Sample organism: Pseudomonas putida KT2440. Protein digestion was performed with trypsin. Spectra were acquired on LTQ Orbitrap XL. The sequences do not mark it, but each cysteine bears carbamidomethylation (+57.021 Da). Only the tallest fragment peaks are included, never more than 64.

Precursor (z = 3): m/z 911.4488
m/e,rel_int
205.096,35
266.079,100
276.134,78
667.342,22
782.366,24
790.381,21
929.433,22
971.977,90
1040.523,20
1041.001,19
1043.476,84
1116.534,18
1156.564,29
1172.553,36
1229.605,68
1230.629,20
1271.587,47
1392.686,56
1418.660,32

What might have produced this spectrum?
FGAITYHPVAEKFDINFDESYIR
How sure: 99%

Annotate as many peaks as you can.
667.342 [y(5)], 782.366 [y(6) +D], 929.433 [y(7) +F], 1043.476 [y(8) +N], 1156.564 [y(9) +I], 1271.587 [y(10) +D], 1418.660 [y(11) +F], 971.977 [y(16)²⁺], 1040.523 [y(17)²⁺ +H], 1172.553 [y(19)²⁺ +TY], 205.096 [b(2) +FG], 276.134 [b(3) +A], 790.381 [b(7)]

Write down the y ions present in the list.
y5, y6, y7, y8, y9, y10, y11, y16, y17 and y19.

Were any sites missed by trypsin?
1, namely after K12.

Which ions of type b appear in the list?
b2, b3 and b7.

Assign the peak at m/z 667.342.
The identity of the m/z 667.342 peak is y(5): the last 5 residues (ESYIR), charge 1+.